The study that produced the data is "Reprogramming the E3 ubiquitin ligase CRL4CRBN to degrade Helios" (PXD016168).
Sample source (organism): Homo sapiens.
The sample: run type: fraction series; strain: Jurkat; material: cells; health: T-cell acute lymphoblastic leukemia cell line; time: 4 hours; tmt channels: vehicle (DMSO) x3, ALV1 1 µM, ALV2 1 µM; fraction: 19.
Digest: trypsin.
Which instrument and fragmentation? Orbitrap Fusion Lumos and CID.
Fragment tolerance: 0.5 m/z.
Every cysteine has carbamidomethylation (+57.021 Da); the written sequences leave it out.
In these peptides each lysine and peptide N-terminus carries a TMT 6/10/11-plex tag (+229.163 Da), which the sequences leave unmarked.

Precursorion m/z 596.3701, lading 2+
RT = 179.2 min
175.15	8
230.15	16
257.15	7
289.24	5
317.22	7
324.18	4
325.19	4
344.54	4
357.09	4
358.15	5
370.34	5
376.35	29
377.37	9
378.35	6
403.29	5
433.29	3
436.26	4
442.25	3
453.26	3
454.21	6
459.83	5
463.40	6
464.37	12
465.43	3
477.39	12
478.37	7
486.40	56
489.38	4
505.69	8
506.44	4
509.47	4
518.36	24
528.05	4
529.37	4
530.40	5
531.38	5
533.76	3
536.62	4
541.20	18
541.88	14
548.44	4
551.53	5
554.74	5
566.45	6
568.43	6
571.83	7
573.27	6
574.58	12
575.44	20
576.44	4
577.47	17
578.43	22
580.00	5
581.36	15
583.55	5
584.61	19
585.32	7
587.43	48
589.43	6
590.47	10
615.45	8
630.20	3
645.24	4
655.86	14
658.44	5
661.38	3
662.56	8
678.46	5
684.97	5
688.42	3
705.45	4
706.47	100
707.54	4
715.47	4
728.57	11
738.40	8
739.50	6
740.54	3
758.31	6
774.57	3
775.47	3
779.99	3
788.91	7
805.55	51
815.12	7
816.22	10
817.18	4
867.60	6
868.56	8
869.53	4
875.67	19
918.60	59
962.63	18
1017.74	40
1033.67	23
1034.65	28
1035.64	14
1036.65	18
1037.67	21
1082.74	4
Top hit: SFLEVLVR [firm]
Formula: C53[13C]4H95N12[15N]O14
Precursor mass error: +2.6 ppm
Backbone bonds with an ion: 7 of 7
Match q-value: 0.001
From protein: Eukaryotic translation initiation factor 3 subunit J (EIF3J, O75822)
Position in protein: 178-185
Neutral mass: 1190.726 Da
Fragment annotation: y1 175.15, y4 486.40, y5 615.45, y6 728.57, y7 875.67, b1 317.22, b2 464.37, b3 577.47, b4 706.47, b5 805.55, b6 918.60, b7 1017.74, y3-17 370.34, b4-18 688.42, a1 289.24, a2 436.26, a4 678.46, parent-18^2 587.43, b2 isotope 465.43, b4 isotope 707.54